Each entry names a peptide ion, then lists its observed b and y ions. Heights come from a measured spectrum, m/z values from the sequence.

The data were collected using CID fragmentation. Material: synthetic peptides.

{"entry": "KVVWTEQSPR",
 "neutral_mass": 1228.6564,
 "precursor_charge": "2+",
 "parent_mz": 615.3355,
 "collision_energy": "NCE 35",
 "mz_array": [175.119, 228.171, 272.172, 327.239, 359.180, 359.204, 372.208, 436.237, 452.220, 487.262, 501.754, 513.318, 551.288, 717.353, 743.409, 871.467, 903.432, 958.499, 1002.500, 1055.552, 1101.569],
 "intensity_array": [1, 6, 6, 11, 9, 9, 1, 1, 4, 24, 3, 13, 2, 51, 12, 5, 85, 6, 100, 1, 40],
 "ann": ["y1+", "b2+", "y2+", "b3+", "y6++", "y3+", "b6++", "b7++", "y7++", "y4+", "y8++", "b4+", "y9++", "y6+", "b6+", "b7+", "y7+", "b8+", "y8+", "b9+", "y9+"]}

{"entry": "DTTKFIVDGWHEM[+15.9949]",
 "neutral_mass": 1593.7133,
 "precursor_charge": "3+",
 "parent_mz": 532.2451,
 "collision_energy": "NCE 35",
 "mz_array": [166.053, 217.082, 295.096, 297.150, 309.621, 318.130, 338.131, 353.692, 395.645, 403.226, 432.155, 445.179, 446.225, 460.740, 489.251, 501.721, 575.255, 582.290, 593.293, 618.234, 639.303, 650.820, 675.255, 689.827, 706.377, 715.341, 740.350, 790.282, 805.445, 889.351, 920.472, 977.494, 1149.503, 1277.598, 1300.632],
 "intensity_array": [5, 11, 3, 3, 3, 2, 15, 9, 47, 40, 13, 34, 12, 14, 15, 10, 8, 6, 11, 22, 13, 14, 48, 100, 66, 36, 4, 85, 27, 7, 5, 1, 1, 1, 1],
 "ann": ["y1+", "b2+", "y2+", "b5++", "y4++", "b3+", "y5++", "b6++", "y6++", "b7++", "y3+", "y7++", "b4+", "b8++", "b9++", "y8++", "y9++", "b10++", "b5+", "y4+", "y10++", "b11++", "y5+", "y11++", "b6+", "b12++", "y12++", "y6+", "b7+", "y7+", "b8+", "b9+", "y9+", "y10+", "b11+"]}

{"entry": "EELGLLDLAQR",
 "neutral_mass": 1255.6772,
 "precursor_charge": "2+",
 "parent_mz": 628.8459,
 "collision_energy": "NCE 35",
 "mz_array": [259.092, 301.666, 303.178, 358.208, 372.177, 374.215, 414.751, 429.198, 443.261, 487.299, 499.803, 542.282, 564.325, 602.326, 655.366, 715.410, 770.393, 828.494, 883.477, 885.515, 954.514, 998.599, 1082.573, 1127.642],
 "intensity_array": [7, 1, 17, 1, 5, 26, 1, 3, 2, 17, 28, 15, 2, 82, 12, 100, 4, 11, 7, 33, 8, 15, 8, 1],
 "ann": ["b2+", "y5++", "y2+", "y6++", "b3+", "y3+", "y7++", "b4+", "y8++", "y4+", "y9++", "b5+", "y10++", "y5+", "b6+", "y6+", "b7+", "y7+", "b8+", "y8+", "b9+", "y9+", "b10+", "y10+"]}

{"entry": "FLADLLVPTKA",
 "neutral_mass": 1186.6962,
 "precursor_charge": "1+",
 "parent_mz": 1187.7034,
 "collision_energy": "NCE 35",
 "mz_array": [416.250, 447.224, 515.319, 560.308, 628.403, 673.392, 741.487, 772.460, 856.514, 927.551, 970.561, 1040.635, 1098.656],
 "intensity_array": [44, 20, 38, 21, 39, 78, 34, 100, 8, 24, 3, 5, 42],
 "ann": ["y4+", "b4+", "y5+", "b5+", "y6+", "b6+", "y7+", "b7+", "y8+", "y9+", "b9+", "y10+", "b10+"]}

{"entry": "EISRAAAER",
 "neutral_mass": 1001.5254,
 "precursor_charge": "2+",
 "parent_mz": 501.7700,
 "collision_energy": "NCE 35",
 "mz_array": [175.119, 243.134, 259.140, 279.156, 304.162, 330.166, 337.191, 350.193, 375.199, 380.707, 437.249, 446.236, 517.273, 557.304, 628.341, 673.374, 699.378, 760.406, 828.421, 873.490],
 "intensity_array": [59, 3, 2, 4, 9, 2, 7, 2, 15, 11, 100, 23, 41, 4, 7, 4, 17, 3, 61, 2],
 "ann": ["y1+", "b2+", "y5++", "b5++", "y2+", "b3+", "y6++", "b7++", "y3+", "y7++", "y8++", "y4+", "y5+", "b5+", "b6+", "y6+", "b7+", "y7+", "b8+", "y8+"]}

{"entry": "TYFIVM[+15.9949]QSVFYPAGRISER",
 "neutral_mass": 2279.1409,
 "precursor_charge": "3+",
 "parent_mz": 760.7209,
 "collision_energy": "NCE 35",
 "mz_array": [265.118, 304.162, 391.194, 412.187, 443.249, 504.278, 525.271, 598.315, 624.339, 647.849, 660.379, 691.365, 717.400, 755.394, 771.375, 828.912, 878.446, 885.490, 899.433, 934.988, 945.485, 986.465, 1008.522, 1048.553, 1085.534, 1090.054, 1195.622, 1232.602, 1294.690, 1395.665, 1492.718, 1620.777],
 "intensity_array": [8, 1, 1, 12, 9, 1, 21, 10, 6, 6, 1, 12, 12, 2, 2, 42, 69, 1, 2, 44, 1, 1, 100, 1, 1, 3, 1, 1, 1, 1, 1, 1],
 "ann": ["b2+", "y2+", "y3+", "b3+", "y8++", "y4+", "b4+", "y10++", "b5+", "y11++", "y5+", "y12++", "y6+", "y13++", "b6+", "y14++", "y15++", "y8+", "b7+", "y16++", "b16++", "b8+", "y17++", "y9+", "b9+", "y18++", "y10+", "b10+", "y11+", "b11+", "b12+", "b14+"]}

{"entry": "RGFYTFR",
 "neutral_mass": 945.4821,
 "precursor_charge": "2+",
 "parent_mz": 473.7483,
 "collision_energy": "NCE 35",
 "mz_array": [175.119, 214.130, 313.158, 322.187, 361.198, 367.187, 395.698, 423.235, 524.262, 586.298, 625.309, 733.367, 772.378, 790.388],
 "intensity_array": [53, 1, 2, 8, 7, 1, 1, 7, 26, 12, 65, 22, 100, 93],
 "ann": ["y1+", "b2+", "b5++", "y2+", "b3+", "y5++", "y6++", "y3+", "b4+", "y4+", "b5+", "y5+", "b6+", "y6+"]}

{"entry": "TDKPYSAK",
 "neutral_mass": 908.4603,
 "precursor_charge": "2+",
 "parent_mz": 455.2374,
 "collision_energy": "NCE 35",
 "mz_array": [147.113, 217.082, 218.150, 283.153, 303.150, 305.182, 345.177, 346.666, 347.200, 382.185, 404.714, 442.230, 468.245, 565.298, 605.293, 692.325, 693.393, 763.362, 808.420],
 "intensity_array": [8, 10, 3, 3, 1, 5, 3, 2, 61, 2, 14, 3, 3, 100, 3, 3, 31, 14, 2],
 "ann": ["y1+", "b2+", "y2+", "y5++", "b5++", "y3+", "b3+", "b6++", "y6++", "b7++", "y7++", "b4+", "y4+", "y5+", "b5+", "b6+", "y6+", "b7+", "y7+"]}

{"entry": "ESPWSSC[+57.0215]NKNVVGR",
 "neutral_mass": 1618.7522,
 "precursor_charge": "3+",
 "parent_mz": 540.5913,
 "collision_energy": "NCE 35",
 "mz_array": [166.108, 175.119, 215.642, 217.082, 232.140, 272.664, 314.135, 331.209, 336.711, 393.733, 430.277, 473.748, 500.214, 517.264, 544.320, 560.780, 587.246, 595.748, 645.283, 653.820, 672.415, 694.817, 702.346, 745.862, 786.458, 948.352],
 "intensity_array": [1, 4, 2, 3, 10, 3, 3, 100, 4, 6, 15, 17, 4, 47, 2, 60, 24, 1, 10, 6, 2, 1, 53, 6, 1, 1],
 "ann": ["y3++", "y1+", "y4++", "b2+", "y2+", "y5++", "b3+", "y3+", "y6++", "y7++", "y4+", "y8++", "b4+", "y9++", "y5+", "y10++", "b5+", "b10++", "b11++", "y11++", "y6+", "b12++", "y12++", "y13++", "y7+", "b8+"]}

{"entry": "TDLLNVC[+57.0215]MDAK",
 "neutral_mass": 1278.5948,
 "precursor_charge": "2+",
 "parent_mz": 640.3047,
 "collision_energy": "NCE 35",
 "mz_array": [217.082, 218.150, 312.628, 330.166, 333.177, 362.162, 419.183, 443.250, 464.217, 475.725, 532.267, 557.293, 589.781, 624.248, 656.361, 723.316, 816.392, 837.359, 947.432, 950.443, 1062.459, 1063.527, 1133.497, 1178.554],
 "intensity_array": [6, 5, 4, 33, 7, 5, 5, 13, 12, 6, 25, 13, 6, 74, 16, 35, 7, 100, 7, 39, 9, 23, 15, 1],
 "ann": ["b2+", "y2+", "y5++", "b3+", "y3+", "y6++", "y7++", "b4+", "y4+", "y8++", "y9++", "b5+", "y10++", "y5+", "b6+", "y6+", "b7+", "y7+", "b8+", "y8+", "b9+", "y9+", "b10+", "y10+"]}

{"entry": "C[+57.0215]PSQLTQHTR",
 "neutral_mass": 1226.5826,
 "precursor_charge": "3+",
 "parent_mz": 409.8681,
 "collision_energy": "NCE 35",
 "mz_array": [175.119, 207.116, 258.091, 271.146, 276.167, 321.670, 345.123, 378.212, 413.226, 442.241, 473.181, 476.719, 485.757, 527.243, 534.283, 541.284, 586.265, 642.332, 687.313, 755.416, 815.372, 883.474, 952.431],
 "intensity_array": [11, 10, 11, 7, 19, 52, 9, 42, 9, 9, 13, 28, 100, 9, 47, 38, 16, 11, 3, 4, 2, 1, 1],
 "ann": ["y1+", "y3++", "b2+", "y4++", "y2+", "y5++", "b3+", "y6++", "y3+", "y7++", "b4+", "b8++", "y8++", "b9++", "y9++", "y4+", "b5+", "y5+", "b6+", "y6+", "b7+", "y7+", "b8+"]}

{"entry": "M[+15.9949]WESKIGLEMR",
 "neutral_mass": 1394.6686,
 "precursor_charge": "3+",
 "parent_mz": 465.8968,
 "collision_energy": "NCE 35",
 "mz_array": [175.119, 218.105, 274.647, 303.157, 306.159, 334.122, 339.649, 359.699, 396.191, 423.747, 424.702, 435.202, 481.244, 531.784, 548.286, 550.197, 605.308, 611.286, 624.824, 678.292, 718.392, 791.376, 846.487, 848.397, 933.519, 961.481, 1090.524],
 "intensity_array": [9, 1, 3, 4, 65, 33, 3, 20, 6, 16, 9, 39, 5, 100, 27, 8, 88, 5, 50, 11, 29, 4, 1, 3, 1, 1, 1],
 "ann": ["y1+", "y3++", "y4++", "y5++", "y2+", "b2+", "b5++", "y6++", "b6++", "y7++", "b7++", "y3+", "b8++", "y9++", "y4+", "b4+", "y5+", "b10++", "y10++", "b5+", "y6+", "b6+", "y7+", "b7+", "y8+", "b8+", "b9+"]}

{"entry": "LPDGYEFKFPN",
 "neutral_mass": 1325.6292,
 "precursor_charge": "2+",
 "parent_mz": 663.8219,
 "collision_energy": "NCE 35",
 "mz_array": [211.144, 230.114, 326.171, 377.182, 383.193, 391.198, 505.277, 546.256, 549.269, 652.345, 675.298, 781.388, 822.367, 944.451, 950.462, 1001.473, 1097.530, 1116.500, 1213.552],
 "intensity_array": [4, 100, 17, 53, 10, 2, 32, 23, 7, 35, 11, 32, 12, 6, 21, 14, 33, 7, 1],
 "ann": ["b2+", "y2+", "b3+", "y3+", "b4+", "y6++", "y4+", "b5+", "b9++", "y5+", "b6+", "y6+", "b7+", "y7+", "b8+", "y8+", "b9+", "y9+", "y10+"]}

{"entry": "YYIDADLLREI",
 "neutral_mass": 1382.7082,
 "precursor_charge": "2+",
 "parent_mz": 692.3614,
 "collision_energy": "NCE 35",
 "mz_array": [261.145, 322.211, 327.134, 415.243, 417.246, 440.218, 529.298, 530.330, 555.245, 562.293, 626.282, 626.814, 643.414, 741.309, 758.441, 829.478, 854.393, 944.505, 967.477, 1057.589, 1123.578, 1220.652, 1252.621],
 "intensity_array": [4, 1, 16, 3, 30, 4, 6, 13, 8, 14, 100, 100, 11, 6, 10, 8, 9, 21, 14, 23, 23, 2, 4],
 "ann": ["y2+", "y5++", "b2+", "y7++", "y3+", "b3+", "y9++", "y4+", "b4+", "b9++", "b5+", "b10++", "y5+", "b6+", "y6+", "y7+", "b7+", "y8+", "b8+", "y9+", "b9+", "y10+", "b10+"]}